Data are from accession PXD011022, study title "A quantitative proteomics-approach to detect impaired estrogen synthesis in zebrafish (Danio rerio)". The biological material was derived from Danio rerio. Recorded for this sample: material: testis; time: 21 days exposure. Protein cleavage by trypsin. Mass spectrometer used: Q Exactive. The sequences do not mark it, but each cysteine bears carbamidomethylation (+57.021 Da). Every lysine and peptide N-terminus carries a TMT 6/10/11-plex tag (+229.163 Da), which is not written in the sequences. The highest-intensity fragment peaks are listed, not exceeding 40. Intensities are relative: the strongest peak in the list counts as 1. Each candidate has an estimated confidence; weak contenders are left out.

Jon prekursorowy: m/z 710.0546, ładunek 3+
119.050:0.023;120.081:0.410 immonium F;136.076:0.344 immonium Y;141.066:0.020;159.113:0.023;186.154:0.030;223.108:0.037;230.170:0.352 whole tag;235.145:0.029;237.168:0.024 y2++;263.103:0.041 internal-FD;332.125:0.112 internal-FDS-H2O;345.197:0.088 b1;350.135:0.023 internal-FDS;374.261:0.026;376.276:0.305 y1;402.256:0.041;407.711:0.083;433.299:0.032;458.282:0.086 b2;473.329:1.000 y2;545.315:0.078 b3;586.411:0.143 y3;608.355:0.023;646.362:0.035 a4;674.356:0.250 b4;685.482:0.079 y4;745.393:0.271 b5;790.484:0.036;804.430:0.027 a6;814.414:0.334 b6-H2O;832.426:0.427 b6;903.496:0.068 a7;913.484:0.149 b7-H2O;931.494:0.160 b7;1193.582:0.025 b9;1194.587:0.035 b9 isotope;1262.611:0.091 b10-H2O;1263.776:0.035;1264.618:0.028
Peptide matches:
* DISEASVFDSYVLPK | 99%
Modifications: only the fixed ones
Theoretical neutral mass: 2127.1505 Da
Share of listed intensity explained: 91%
Backbone bonds with an ion: 12 of 14
Measured neutral mass: 2127.142 Da
Residues whose order the peaks leave open: F8-D9, S10-Y11